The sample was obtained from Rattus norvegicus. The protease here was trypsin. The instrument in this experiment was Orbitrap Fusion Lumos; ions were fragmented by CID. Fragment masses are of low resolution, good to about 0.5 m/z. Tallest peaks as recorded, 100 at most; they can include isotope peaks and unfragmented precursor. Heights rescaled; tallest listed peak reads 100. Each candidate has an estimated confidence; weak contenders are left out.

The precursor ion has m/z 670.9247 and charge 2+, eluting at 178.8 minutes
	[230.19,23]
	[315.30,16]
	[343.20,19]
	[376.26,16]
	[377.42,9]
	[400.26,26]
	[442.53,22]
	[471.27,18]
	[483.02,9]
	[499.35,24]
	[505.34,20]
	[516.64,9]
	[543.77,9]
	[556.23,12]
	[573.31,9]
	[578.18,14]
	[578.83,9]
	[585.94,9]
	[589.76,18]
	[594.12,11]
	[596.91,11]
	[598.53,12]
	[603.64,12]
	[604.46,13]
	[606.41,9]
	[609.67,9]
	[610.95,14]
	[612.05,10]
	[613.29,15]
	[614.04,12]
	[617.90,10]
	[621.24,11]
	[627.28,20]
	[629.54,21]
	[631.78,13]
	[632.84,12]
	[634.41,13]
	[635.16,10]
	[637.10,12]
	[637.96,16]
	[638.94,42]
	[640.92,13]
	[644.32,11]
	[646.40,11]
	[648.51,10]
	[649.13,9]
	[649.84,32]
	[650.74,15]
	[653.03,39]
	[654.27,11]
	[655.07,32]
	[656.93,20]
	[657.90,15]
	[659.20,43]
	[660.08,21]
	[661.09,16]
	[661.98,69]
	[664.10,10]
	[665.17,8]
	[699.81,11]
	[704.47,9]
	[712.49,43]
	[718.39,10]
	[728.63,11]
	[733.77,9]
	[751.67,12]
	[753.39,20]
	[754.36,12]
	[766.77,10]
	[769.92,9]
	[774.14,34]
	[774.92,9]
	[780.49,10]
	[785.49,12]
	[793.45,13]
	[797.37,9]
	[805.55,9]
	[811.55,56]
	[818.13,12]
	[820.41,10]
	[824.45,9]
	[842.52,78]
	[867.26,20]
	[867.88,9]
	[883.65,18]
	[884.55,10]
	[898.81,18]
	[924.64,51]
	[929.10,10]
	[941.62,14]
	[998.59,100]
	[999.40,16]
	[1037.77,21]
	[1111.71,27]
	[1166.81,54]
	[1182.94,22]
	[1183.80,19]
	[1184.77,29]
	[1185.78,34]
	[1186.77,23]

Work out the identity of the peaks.
629.54 -> y5, 728.63 -> y6 +V, 785.49 -> y7 +G, 842.52 -> y8 +G, 941.62 -> y9 +V, 998.59 -> y10 +G, 343.20 -> b1 +[TMT6plex]-L, 400.26 -> b2 +G, 499.35 -> b3 +V, 712.49 -> b6 +GGV, 811.55 -> b7 +V, 924.64 -> b8 +L, 1037.77 -> b9 +L, 1166.81 -> b10 +E, 315.30 -> a1, 661.98 -> p-H2O^2, 999.40 -> y10 isotope

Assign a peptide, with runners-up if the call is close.
[TMT6plex]-LGVGGVVLLER (confidence 0.99)

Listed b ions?
b1, b2, b3, b6, b7, b8, b9 and b10.